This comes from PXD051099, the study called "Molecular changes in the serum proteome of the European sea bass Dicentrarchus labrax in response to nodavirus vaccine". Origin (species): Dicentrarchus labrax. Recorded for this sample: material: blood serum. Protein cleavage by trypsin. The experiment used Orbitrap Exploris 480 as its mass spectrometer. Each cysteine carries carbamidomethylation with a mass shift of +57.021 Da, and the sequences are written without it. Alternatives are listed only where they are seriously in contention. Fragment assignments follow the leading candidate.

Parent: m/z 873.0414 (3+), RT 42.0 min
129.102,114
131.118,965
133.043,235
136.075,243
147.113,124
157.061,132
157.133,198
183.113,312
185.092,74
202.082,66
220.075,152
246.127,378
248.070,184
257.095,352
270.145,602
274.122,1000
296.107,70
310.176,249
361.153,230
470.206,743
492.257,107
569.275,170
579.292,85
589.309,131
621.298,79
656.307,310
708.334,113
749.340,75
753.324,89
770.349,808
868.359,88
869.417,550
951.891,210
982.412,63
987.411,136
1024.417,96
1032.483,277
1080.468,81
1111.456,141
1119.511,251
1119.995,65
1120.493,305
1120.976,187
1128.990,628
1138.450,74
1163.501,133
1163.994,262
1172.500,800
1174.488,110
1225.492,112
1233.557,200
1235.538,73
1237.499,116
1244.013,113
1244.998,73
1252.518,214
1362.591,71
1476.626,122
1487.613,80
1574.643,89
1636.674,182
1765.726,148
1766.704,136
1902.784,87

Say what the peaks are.
- 129.102: y1-18
- 133.043: C(cam) immonium
- 136.075: Y immonium
- 147.113: y1
- 185.092: internal SP
- 202.082: internal NS
- 220.075: internal CS-28
- 246.127: a2
- 248.070: internal CS
- 274.122: b2
- 310.176: y2
- 361.153: b3
- 470.206: y3
- 492.257: internal PSVAH
- 569.275: y4
- 621.298: internal PSVAHE
- 656.307: y5
- 753.324: y6-17
- 770.349: y6
- 869.417: y7
- 951.891: y15(2+)
- 987.411: y16(2+)
- 1032.483: y8
- 1080.468: y18(2+)
- 1119.511: y9
- 1128.990: y19(2+)
- 1163.501: y20-18(2+)
- 1163.994: y20-17(2+)
- 1172.500: y20(2+)
- 1233.557: y10
- 1237.499: b11-18
- 1244.013: y21-17(2+)
- 1252.518: y21(2+)
- 1362.591: y11
- 1636.674: y13
- 1765.726: y14
- 1902.784: y15

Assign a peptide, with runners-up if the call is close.
* ICSPSVAHECNENSYVNSVCYK	0.99

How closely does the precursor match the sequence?
The m/z should be 873.0420 in theory, so the error is -0.7 ppm.

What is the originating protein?
VWFA domain-containing protein (A0A8P4KMT6), residues 114 to 135 (not unique: other genes encoding it, 1).

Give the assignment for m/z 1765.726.
The peak at m/z 1765.726 is y14: the last 14 residues (ECNENSYVNSVCYK), charge 1+.

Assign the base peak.
The ion at m/z 274.122 is b2, corresponding to the first 2 residues (IC), charge 1+.